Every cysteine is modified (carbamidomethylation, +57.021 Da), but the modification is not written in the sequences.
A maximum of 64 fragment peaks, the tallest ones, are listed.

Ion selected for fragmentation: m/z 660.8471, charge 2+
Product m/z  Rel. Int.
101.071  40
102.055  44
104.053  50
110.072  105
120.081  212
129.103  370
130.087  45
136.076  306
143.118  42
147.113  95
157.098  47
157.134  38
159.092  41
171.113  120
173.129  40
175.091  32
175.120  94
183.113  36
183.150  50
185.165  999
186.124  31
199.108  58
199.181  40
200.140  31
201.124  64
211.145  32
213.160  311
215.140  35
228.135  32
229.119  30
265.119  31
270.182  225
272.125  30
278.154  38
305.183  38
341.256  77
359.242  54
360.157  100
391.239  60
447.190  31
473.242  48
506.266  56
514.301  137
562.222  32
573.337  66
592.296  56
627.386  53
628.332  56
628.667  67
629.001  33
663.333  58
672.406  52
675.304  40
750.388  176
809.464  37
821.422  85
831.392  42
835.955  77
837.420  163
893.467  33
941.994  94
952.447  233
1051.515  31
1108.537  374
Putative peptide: LVGVDSPFDLMK, probability 0.99
Mods: none
Molecular formula: C60H97N13O18S
Theoretical neutral mass: 1319.6795 Da
Mass error: +0.1 ppm
Share of listed intensity explained: 61%
Backbone bonds with an ion: 9 of 11
Neutral mass: 1319.680 Da
Residues whose order the peaks leave open: L1-V2, P7-F8
Marked peaks: 147.113 [y1] | 278.154 [y2] | 391.239 [y3] | 506.266 [y4] | 750.388 [y6] | 837.420 [y7] | 952.447 [y8] | 1051.515 [y9] | 1108.537 [y10] | 213.160 [b2] | 270.182 [b3] | 129.103 [y1-H2O] | 130.087 [y1-NH3] | 185.165 [a2] | 157.098 [VG internal] | 201.124 [DL-CO internal] | 229.119 [DL internal] | 272.125 [GVD internal] | 360.157 [PFD internal] | 447.190 [DSPF internal] | 473.242 [PFDL internal] | 104.053 [imm. M] | 120.081 [imm. F]

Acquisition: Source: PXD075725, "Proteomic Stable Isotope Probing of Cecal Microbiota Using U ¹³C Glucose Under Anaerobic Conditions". Enzymatic digestion was performed using trypsin. Acquisition details: instrument Orbitrap Fusion Lumos, fragmentation HCD.